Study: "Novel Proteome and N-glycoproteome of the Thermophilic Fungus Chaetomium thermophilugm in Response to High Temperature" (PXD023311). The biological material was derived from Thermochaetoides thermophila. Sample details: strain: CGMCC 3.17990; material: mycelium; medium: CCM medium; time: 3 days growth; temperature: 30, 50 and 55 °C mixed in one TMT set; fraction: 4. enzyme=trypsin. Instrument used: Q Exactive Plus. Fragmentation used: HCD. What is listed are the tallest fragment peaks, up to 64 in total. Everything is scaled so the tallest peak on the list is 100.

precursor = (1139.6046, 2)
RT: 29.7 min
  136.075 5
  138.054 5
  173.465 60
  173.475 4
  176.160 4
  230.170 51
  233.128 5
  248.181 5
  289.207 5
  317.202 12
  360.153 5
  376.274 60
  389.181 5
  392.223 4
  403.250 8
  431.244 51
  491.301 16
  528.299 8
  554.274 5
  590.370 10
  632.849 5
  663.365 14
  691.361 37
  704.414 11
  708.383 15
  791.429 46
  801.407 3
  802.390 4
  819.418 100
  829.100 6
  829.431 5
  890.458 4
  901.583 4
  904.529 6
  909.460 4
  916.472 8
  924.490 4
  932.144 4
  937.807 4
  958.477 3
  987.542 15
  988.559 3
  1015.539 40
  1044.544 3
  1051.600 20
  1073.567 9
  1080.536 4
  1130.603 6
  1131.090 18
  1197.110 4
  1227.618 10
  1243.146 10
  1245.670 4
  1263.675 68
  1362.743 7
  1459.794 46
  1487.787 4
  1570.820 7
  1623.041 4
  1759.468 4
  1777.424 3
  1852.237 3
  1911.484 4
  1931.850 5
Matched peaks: 136.08 = immonium Y | 230.17 = tag ion | 289.21 = a1 | 317.20 = b1 | 360.15 = int(PDF) | 376.27 = y1 | 389.18 = int(PYQ) | 403.25 = a2 | 431.24 = b2 | 491.30 = y2 | 528.30 = b3 | 590.37 = y3 | 663.37 = a4 | 691.36 = b4 | 704.41 = y4 | 791.43 = a5 | 801.41 = b5-H2O | 802.39 = b5-NH3 | 819.42 = b5 | 904.53 = y6 | 916.47 = b6 | 924.49 = y14++ | 987.54 = a7 | 1015.54 = b7 | 1051.60 = y7 | 1130.60 = precursor-H2O++ | 1131.09 = precursor-NH3++ | 1227.62 = b9 | 1245.67 = y9-H2O | 1263.68 = y9 | 1362.74 = y10 | 1459.79 = y11 | 1570.82 = y12-NH3
First choice: (+229.16)-SNPYQPVPDFLSNVDK(+229.16) (99%)
Calculated monoisotopic mass: 2277.2047 Da
Intensity explained: 77%
Bond coverage: 13 of 15
Protein's organism: Chaetomium thermophilum
Order not shown by the fragments: P8-D9, L11-S12